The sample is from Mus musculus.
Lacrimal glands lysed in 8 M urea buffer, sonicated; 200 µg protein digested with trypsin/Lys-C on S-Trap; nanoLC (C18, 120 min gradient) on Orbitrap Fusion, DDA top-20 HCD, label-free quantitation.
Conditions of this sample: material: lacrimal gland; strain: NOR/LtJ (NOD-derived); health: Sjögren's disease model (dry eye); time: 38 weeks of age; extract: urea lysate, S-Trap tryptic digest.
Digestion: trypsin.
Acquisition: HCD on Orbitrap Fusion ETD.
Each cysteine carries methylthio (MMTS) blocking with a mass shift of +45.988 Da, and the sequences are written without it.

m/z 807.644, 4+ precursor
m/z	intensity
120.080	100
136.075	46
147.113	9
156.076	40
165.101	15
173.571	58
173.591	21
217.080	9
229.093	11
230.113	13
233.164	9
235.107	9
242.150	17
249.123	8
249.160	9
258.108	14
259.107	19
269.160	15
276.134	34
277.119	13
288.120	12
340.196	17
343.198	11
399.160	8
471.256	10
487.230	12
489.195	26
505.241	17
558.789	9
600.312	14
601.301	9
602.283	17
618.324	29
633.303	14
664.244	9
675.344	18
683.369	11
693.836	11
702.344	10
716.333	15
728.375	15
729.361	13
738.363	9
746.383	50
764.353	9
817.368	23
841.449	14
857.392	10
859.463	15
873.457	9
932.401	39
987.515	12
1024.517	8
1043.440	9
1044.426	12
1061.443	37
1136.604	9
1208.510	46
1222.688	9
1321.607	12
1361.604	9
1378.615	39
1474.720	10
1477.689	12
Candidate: FQSAAIGALQEASEAYLVGLFEDTNLCAIH
Match probability: 99%
Competing matches: n/a
Molecular formula: C143H219N35O46S2; Calculated mass: 3226.5315 Da; Explained intensity: 77%; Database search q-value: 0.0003; Neutral mass: 3226.547 Da
Ions assigned: {"156.076": "y1", "269.160": "y2", "340.196": "y3", "489.195": "y4", "602.283": "y5", "716.333": "y6", "817.368": "y7", "932.401": "y8", "1061.443": "y9", "1208.510": "y10", "1321.607": "y11", "1378.615": "y12", "1477.689": "y13", "276.134": "b2", "505.241": "b5", "618.324": "b6", "675.344": "b7", "746.383": "b8", "859.463": "b9", "987.515": "b10", "1474.720": "b15", "1043.440": "y9-H2O", "1044.426": "y9-NH3", "1361.604": "y12-NH3", "259.107": "b2-NH3", "487.230": "b5-H2O", "600.312": "b6-H2O", "601.301": "b6-NH3", "728.375": "b8-H2O", "729.361": "b8-NH3", "841.449": "b9-H2O", "217.080": "SE internal", "230.113": "SAA internal", "235.107": "AY internal", "242.150": "LQ internal", "249.123": "FE-CO internal", "258.108": "QE internal", "277.119": "FE internal", "288.120": "EAS internal", "343.198": "SAAI internal", "120.080": "immonium F", "136.075": "immonium Y"}